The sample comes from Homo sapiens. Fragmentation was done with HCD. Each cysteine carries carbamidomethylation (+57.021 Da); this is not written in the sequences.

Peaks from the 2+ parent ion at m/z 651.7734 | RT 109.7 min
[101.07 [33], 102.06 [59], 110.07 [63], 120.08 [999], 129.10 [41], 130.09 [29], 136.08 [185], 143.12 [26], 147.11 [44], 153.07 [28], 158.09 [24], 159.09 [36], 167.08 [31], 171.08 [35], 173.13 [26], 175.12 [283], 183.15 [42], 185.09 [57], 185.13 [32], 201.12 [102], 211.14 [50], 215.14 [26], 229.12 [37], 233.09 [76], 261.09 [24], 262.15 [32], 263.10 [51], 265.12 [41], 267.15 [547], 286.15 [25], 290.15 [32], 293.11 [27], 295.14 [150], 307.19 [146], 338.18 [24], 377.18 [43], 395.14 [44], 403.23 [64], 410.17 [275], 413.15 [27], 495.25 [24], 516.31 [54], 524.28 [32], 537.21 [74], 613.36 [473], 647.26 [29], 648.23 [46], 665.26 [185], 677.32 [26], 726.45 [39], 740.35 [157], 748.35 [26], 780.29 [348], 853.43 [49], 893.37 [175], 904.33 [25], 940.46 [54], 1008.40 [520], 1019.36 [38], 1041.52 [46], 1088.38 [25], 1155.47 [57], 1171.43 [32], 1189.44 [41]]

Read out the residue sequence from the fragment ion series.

The precursor has m/z 651.7734 and charge 2+, which gives a neutral mass of 1301.532 Da.

Reading from the C-terminal end, the y series starts at water plus a proton (19.018):
y1 175.12: +156.10 = R
y2 290.15: +115.03 = D
y3 377.18: +87.03 = S
y4 537.21: +160.03 = C(+57.02)
y5 665.26: +128.05 = Q
y6 780.29: +115.03 = D
y7 893.37: +113.08 = L/I
y8 1008.40: +115.03 = D
y9 1155.47: +147.07 = F
From the final y ion to the whole peptide (MH+): 147.07 = F

Start at 1.007 (a proton) and follow the b series from the N-terminus:
b2 295.14: +294.13 = tentatively F + F
b3 410.17: +115.03 = D

Match: FFDIDQCSDR, calculated mass 1301.535 Da. The masses do not tell L from I, so that choice is not read from the ladders.

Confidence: 0.99
Fragment annotation: Q immonium (101.07); F immonium (120.08); y1-NH3 (158.09); y1 (175.12); int DI-CO (201.12); int DI (229.12); int FD (263.10); a2 (267.15); y2 (290.15); b2 (295.14); y3 (377.18); b3 (410.17); y4 (537.21); y5-H2O (647.26); y5-NH3 (648.23); y5 (665.26); y6 (780.29); y7 (893.37); y8 (1008.40); y9 (1155.47)